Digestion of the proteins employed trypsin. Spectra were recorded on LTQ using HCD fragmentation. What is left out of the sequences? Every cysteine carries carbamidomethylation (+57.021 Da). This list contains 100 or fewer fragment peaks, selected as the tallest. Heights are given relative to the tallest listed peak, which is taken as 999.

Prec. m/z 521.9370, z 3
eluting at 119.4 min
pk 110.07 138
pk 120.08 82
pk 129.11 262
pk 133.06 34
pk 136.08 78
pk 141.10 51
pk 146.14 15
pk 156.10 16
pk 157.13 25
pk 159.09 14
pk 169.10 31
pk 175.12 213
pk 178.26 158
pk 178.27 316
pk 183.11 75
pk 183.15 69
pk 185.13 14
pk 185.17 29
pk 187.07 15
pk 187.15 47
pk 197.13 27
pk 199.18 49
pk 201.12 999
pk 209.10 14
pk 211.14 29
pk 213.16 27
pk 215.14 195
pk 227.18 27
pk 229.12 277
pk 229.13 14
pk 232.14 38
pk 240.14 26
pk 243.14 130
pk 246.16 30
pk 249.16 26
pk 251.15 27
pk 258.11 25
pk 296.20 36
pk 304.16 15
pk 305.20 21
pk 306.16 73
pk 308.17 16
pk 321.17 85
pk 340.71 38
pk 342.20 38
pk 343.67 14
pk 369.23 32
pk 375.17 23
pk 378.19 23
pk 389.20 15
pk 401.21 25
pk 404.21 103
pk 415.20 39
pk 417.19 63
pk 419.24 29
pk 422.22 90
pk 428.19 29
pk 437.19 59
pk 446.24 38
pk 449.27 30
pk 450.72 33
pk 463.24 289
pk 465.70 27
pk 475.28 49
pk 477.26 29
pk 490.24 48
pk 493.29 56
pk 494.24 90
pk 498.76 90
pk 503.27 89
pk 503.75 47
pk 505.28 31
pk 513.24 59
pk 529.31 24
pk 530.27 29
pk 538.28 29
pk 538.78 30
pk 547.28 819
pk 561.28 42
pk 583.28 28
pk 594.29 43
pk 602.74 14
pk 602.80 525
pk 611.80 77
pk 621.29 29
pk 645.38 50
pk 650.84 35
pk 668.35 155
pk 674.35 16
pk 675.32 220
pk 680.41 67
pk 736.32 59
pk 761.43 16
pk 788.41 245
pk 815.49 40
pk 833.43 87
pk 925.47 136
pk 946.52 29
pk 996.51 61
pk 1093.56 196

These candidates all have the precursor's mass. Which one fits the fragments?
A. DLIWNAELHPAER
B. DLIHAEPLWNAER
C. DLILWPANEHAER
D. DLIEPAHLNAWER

Choice D, DLIEPAHLNAWER. Matched b and y ions per candidate: 6 for A, 9 for B, 6 for C and 16 for D.

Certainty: 99%
Fragment matches:
110.07	immonium H
141.10	int(PA-28)
159.09	immonium W
169.10	int(PA)
175.12	y1
199.18	int(LI-28)
201.12	a2
209.10	int(AH)
215.14	int(IE-28)
227.18	int(LI)
229.12	b2
243.14	int(IE)
251.15	int(HL)
304.16	y2
306.16	int(PAH)
342.20	b3
419.24	int(PAHL)
463.24	y7^2
490.24	y3
498.76	y8^2
538.28	y9-18^2
547.28	y9^2
561.28	y4
602.80	y10-18^2
611.80	y10^2
668.35	y11^2
675.32	y5
788.41	y6
925.47	y7
996.51	y8
1093.56	y9